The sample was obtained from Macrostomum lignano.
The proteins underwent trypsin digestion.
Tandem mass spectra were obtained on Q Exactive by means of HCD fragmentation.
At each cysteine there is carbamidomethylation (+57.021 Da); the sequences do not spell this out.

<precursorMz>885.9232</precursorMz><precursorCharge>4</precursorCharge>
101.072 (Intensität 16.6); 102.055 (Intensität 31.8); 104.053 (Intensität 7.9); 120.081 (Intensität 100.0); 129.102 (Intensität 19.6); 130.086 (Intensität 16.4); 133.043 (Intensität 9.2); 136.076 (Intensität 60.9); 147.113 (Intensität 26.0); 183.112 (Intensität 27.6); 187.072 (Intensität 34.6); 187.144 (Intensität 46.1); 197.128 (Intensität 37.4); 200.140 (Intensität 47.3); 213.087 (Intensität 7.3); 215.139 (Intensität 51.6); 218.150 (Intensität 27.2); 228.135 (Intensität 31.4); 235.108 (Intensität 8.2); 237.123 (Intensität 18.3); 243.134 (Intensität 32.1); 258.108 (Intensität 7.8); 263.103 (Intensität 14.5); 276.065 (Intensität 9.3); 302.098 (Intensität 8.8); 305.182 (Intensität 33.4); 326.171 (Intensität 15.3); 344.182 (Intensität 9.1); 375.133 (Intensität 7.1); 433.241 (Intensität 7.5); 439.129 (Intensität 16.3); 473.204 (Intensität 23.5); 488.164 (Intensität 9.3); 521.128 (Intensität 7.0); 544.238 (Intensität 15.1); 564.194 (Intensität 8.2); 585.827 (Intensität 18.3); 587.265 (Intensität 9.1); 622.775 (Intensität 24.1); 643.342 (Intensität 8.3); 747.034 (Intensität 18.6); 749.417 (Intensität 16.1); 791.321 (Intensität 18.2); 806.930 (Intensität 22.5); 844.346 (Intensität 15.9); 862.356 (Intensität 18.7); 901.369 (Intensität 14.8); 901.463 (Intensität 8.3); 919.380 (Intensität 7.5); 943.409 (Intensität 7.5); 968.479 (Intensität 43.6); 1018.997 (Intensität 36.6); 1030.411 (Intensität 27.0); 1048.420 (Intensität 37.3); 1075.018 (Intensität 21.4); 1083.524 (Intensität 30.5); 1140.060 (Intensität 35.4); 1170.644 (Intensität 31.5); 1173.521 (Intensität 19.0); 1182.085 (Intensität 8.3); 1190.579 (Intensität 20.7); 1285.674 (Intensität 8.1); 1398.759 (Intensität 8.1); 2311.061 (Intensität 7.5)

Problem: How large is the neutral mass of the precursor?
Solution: A neutral mass of 3539.664 Da follows from (m/z − 1.00728) × 4.

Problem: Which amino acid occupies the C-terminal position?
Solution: Residue: lysine (K).

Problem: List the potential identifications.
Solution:
1. QVFDADDAGEITLETYCDVLDIRPEELQSAK (99%)

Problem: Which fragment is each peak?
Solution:
  147.113 y1
  218.150 y2
  305.182 y3
  433.241 y4
  901.463 y8
  1170.644 y10
  585.827 y10^2
  1285.674 y11
  643.342 y11^2
  1398.759 y12
  749.417 y13^2
  806.930 y14^2
  968.479 y16^2
  1018.997 y17^2
  1083.524 y18^2
  1140.060 y19^2
  1190.579 y20^2
  228.135 b2
  791.321 b7
  862.356 b8
  919.380 b9
  1048.420 b10
  129.102 y1-H2O
  130.086 y1-NH3
  1075.018 y18-NH3^2
  1182.085 y20-NH3^2
  473.204 b4-NH3
  544.238 b5-NH3
  844.346 b8-H2O
  901.369 b9-H2O
  1030.411 b10-H2O
  101.072 a1
  200.140 a2
  187.072 internal DA
  187.144 internal IT-CO
  197.128 internal IT-H2O
  215.139 internal IT
  235.108 internal FD-CO
  243.134 internal EI
  258.108 internal AGE
  263.103 internal FD
  276.065 internal CD
  302.098 internal DAD
  326.171 internal EIT-H2O
  344.182 internal EIT
  375.133 internal CDV
  439.129 internal YCD
  102.055 imm(E)
  120.081 imm(F)
  133.043 imm(C(cam))
  136.076 imm(Y)